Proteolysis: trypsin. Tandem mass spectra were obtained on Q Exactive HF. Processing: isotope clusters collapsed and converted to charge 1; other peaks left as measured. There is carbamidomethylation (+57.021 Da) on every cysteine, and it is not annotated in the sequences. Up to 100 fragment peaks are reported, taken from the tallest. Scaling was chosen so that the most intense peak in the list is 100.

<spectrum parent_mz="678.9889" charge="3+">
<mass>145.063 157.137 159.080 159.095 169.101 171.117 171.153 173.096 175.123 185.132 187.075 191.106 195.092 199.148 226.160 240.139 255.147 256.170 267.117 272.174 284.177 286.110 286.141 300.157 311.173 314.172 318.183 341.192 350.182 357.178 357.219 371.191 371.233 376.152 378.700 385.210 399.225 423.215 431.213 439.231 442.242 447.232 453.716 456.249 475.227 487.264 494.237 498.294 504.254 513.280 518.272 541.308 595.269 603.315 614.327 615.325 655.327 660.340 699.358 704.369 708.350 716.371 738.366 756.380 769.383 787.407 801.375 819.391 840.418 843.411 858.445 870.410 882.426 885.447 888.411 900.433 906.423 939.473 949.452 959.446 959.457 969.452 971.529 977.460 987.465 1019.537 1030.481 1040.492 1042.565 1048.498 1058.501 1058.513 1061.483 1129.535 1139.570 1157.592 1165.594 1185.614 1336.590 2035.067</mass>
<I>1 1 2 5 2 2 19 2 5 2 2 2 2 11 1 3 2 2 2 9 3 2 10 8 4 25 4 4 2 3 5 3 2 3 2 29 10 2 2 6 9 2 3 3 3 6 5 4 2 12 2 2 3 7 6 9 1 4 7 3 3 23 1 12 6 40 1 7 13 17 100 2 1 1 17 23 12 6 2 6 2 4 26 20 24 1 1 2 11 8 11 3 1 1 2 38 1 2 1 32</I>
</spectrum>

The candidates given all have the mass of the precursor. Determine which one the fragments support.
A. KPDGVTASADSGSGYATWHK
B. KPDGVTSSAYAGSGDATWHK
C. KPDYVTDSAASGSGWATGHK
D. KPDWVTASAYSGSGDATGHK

Choice C (KPDYVTDSAASGSGWATGHK).

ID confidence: 0.99
Annotated peaks: y2+ (284.18), y3+ (341.19), y6++ (350.18), internal PDY (376.15), y4+ (442.24), b8++ (453.72), y10++ (494.24), y5+ (513.28), b5+ (603.32), y6+ (699.36), b6+ (704.37), y7-H2O+ (738.37), y7+ (756.38), b7-H2O+ (801.38), b7+ (819.39), y8+ (843.41), y9-H2O+ (882.43), b8-H2O+ (888.41), y9+ (900.43), b8+ (906.42), b9-H2O+ (959.45), y10-H2O+ (969.45), b9+ (977.46), y10+ (987.47), b10-H2O+ (1030.48), y11-H2O+ (1040.49), b10+ (1048.50), y11+ (1058.50), y12+ (1129.54), b14+ (1336.59)